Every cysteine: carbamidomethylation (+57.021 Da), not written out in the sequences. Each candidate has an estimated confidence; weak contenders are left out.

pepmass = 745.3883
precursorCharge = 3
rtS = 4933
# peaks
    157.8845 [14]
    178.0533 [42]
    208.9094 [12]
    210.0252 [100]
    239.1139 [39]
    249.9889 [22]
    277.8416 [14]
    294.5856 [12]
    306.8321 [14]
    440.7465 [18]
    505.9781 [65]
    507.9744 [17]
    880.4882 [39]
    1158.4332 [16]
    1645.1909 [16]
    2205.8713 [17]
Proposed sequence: THVLEDNTVTMIPKHELEK [about even]
Marked peaks:
239.1139: b2
440.7465: y7 2+
880.4882: y7

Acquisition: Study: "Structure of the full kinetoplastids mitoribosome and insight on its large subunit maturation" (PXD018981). Organisms in this study: Leishmania tarentolae and Trypanosoma cruzi cruzi. Enzymatic digestion was performed using trypsin. The data come from Q Exactive.